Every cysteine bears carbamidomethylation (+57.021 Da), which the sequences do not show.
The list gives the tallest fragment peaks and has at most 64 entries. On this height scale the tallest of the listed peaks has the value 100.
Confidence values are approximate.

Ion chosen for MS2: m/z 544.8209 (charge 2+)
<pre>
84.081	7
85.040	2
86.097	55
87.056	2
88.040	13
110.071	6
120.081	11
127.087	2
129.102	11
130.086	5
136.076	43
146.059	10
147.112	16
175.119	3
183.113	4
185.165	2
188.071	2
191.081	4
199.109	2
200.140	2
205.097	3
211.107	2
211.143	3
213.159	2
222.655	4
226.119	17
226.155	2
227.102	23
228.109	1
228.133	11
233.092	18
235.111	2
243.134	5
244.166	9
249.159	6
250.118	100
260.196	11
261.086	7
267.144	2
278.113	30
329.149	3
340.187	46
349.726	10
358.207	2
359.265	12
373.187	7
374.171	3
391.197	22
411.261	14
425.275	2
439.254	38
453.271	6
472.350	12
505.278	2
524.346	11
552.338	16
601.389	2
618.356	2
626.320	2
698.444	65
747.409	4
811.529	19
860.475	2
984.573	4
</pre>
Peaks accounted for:
147.112 y1
260.196 y2
359.265 y3
472.350 y4
601.389 y5
698.444 y6
349.726 y6(2+)
811.529 y7
278.113 b2
391.197 b3
129.102 y1-H2O
130.086 y1-NH3
261.086 b2-NH3
373.187 b3-H2O
374.171 b3-NH3
87.056 a1
250.118 a2
185.165 internal-LV-CO
199.109 internal-PE-CO
211.143 internal-LP
213.159 internal-LV
227.102 internal-PE
243.134 internal-EL
340.187 internal-LPE
439.254 internal-PELV
453.271 internal-LPEL
552.338 internal-PELVL
84.081 immonium K-NH3
86.097 immonium L/I
136.076 immonium Y
Hits:
1. NYLPELVLK [near certain]
Chemical formula: C52H85N11O14; Share of listed intensity explained: 76%; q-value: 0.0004; Organism: Dreissena polymorpha; Order taken from the database: N1-Y2

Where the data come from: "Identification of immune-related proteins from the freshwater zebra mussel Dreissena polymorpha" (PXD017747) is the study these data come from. Organism(s): Dreissena polymorpha. Protease: trypsin. Instrument of acquisition: Q Exactive HF.